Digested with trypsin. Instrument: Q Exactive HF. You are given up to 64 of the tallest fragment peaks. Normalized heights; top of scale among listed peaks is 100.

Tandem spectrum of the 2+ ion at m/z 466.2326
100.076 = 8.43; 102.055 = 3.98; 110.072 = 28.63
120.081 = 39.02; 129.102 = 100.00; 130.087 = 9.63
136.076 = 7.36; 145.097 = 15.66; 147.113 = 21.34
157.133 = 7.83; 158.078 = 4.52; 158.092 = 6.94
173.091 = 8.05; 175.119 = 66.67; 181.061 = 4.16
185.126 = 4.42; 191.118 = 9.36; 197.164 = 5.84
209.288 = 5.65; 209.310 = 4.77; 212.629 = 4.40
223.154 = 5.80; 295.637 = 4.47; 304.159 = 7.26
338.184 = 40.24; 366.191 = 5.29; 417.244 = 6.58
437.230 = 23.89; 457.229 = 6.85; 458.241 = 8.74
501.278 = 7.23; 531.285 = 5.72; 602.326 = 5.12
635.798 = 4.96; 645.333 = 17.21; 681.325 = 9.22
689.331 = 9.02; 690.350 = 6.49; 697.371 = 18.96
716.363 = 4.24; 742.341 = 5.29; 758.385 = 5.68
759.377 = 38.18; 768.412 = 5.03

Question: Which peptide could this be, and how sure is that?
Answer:
- ATNNNLER	99%

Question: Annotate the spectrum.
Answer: 102.055 immonium E, 145.097 a2, 158.092 y1-NH3, 173.091 b2, 175.119 y1, 304.159 y2, 417.244 y3, 457.229 prec-H2O++, 531.285 y4, 645.333 y5, 742.341 y6-NH3, 759.377 y6

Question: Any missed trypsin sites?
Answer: Zero missed sites.

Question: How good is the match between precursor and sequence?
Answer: The calculated m/z is 466.2332, so the error is -1.4 ppm.

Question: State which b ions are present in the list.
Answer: b2.